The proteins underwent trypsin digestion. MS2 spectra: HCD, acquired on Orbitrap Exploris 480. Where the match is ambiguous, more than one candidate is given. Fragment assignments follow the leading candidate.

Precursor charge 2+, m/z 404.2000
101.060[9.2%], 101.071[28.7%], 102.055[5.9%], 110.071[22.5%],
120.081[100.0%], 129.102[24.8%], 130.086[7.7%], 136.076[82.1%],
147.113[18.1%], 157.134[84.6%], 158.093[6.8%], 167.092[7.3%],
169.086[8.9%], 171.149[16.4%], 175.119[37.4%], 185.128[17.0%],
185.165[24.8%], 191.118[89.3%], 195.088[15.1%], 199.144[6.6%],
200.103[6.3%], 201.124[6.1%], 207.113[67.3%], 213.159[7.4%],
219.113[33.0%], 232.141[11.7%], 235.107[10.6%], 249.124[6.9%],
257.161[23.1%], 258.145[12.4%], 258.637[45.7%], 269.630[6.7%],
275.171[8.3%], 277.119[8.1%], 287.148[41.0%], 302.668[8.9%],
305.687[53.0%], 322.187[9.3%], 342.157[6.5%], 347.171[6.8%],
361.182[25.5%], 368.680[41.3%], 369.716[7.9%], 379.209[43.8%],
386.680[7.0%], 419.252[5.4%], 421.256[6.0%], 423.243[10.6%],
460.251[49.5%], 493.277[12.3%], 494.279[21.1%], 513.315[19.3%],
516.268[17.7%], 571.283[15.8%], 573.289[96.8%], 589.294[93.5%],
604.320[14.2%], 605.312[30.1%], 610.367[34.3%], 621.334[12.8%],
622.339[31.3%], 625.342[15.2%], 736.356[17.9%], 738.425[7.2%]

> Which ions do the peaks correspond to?
102.055 [imm E], 120.081 [imm F], 158.093 [y1-NH3], 175.119 [y1], 191.118 [a2], 219.113 [b2], 361.182 [y3], 460.251 [y4], 571.283 [y5-H2O], 589.294 [y5], 736.356 [y6]

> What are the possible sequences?
AFEVADR [very likely, 90%]

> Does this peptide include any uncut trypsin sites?
No, none.

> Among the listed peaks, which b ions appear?
b2.